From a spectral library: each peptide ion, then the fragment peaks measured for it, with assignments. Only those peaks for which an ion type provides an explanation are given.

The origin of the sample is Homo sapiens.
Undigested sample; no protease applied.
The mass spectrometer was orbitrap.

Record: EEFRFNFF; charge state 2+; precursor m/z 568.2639
120.081 -> 100 <imm. F>, 166.086 -> 15 <y1>, 231.098 -> 6 <a2>, 234.123 -> 2 <internal-FN-CO>,
241.082 -> 4 <b2-H2O>, 259.093 -> 3 <b2>, 262.119 -> 3 <internal-FN>, 304.177 -> 2 <internal-FR>,
313.155 -> 2 <y2>, 388.150 -> 1 <b3-H2O>, 418.220 -> 2 <internal-RFN>, 544.252 -> 13 <b4-H2O>,
562.261 -> 5 <b4>, 565.288 -> 5 <internal-FRFN>, 681.334 -> 2 <a5>, 691.319 -> 5 <b5-H2O>,
709.332 -> 2 <b5>, 713.341 -> 3 <y5-NH3>, 730.366 -> 4 <y5>, 795.379 -> 9 <a6>,
805.363 -> 20 <b6-H2O>, 823.373 -> 15 <b6>, 860.413 -> 4 <y6-NH3>, 877.435 -> 10 <y6>,
1006.474 -> 1 <y7>
Confidence: confident, 99%

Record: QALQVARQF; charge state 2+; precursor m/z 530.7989
120.081 -> 41 <imm. F>, 166.086 -> 17 <y1>, 200.103 -> 28 <b2>, 276.134 -> 10 <y2-H2O>,
277.119 -> 10 <y2-NH3>, 294.145 -> 8 <y2>, 296.161 -> 21 <b3-NH3>, 313.188 -> 20 <b3>,
423.235 -> 13 <b4-H2O>, 433.219 -> 9 <y3-NH3>, 448.260 -> 9 <b8²⁺>, 450.246 -> 11 <y3>,
455.272 -> 9 <internal-QVAR>, 504.256 -> 11 <y4-NH3>, 620.351 -> 96 <y5>, 731.384 -> 29 <y6-NH3>,
748.410 -> 99 <y6>, 861.493 -> 100 <y7>, 932.531 -> 35 <y8>
Confidence: confident, 99%

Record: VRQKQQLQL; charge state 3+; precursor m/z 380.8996
132.102 -> 71 <y1>, 239.150 -> 60 <b2-NH3>, 242.149 -> 21 <y2-H2O>, 243.134 -> 33 <y2-NH3>,
256.176 -> 19 <b2>, 367.207 -> 11 <b3-NH3>, 375.721 -> 13 <b6-H2O²⁺>, 376.213 -> 25 <b6-NH3²⁺>,
384.234 -> 30 <b3>, 384.725 -> 32 <b6²⁺>, 441.268 -> 16 <b7²⁺>, 512.330 -> 14 <b4>,
622.375 -> 36 <b5-H2O>, 623.361 -> 70 <b5-NH3>, 640.385 -> 100 <b5>, 740.448 -> 12 <a6>,
768.447 -> 12 <b6>
Confidence: confident, 99%